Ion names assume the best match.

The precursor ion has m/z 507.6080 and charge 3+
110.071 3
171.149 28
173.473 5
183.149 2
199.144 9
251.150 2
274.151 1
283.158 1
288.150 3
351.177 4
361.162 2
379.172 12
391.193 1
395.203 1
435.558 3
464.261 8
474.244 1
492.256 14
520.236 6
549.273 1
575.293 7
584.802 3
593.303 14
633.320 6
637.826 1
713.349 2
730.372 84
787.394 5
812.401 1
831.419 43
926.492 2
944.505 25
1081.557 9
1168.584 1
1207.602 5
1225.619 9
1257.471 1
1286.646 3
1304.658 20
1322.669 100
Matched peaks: 391.193 [y3]; 520.236 [y4]; 633.320 [y5]; 730.372 [y6]; 831.419 [y7]; 944.505 [y8]; 1081.557 [y9]; 1168.584 [y10]; 584.802 [y10++]; 1225.619 [y11]; 1322.669 [y12]; 199.144 [b2]; 713.349 [y6-NH3]; 926.492 [y8-H2O]; 1207.602 [y11-H2O]; 1304.658 [y12-H2O]; 171.149 [a2]; 251.150 [int. HL]; 379.172 [int. PGSH]; 395.203 [int. GSHL]; 492.256 [int. PGSHL]; 593.303 [int. PGSHLT]; 110.071 [imm H]
Best hit: VVPGSHLTPIERES (prob. 99%)
PTMs: none
Formula: C66H109N19O22
Precursor mass error: +1.8 ppm
Matched intensity: 89%
Bonds covered: 10 of 13
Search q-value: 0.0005
Species: Homo sapiens
Precursor neutral mass: 1519.802 Da
Residues the ladder does not order: R12-S14

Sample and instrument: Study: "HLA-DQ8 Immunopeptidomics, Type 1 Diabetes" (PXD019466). The sample under study is from Homo sapiens. Peptides presented by HLA-DQ8 were immunopurified from one EBV-transformed B lymphoblastoid cell line to identify linear, spliced and modified peptides. The design is a single sample split into HPLC fractions, with no comparison between conditions. Sample conditions: material: B lymphoblastoid cells (EBV-transformed), HLA-DQ8 immunopurified peptides; extract: anti-HLA-DQ immunoaffinity, acid elution. Sample preparation did not include digestion with a protease. Data acquired on Orbitrap Fusion.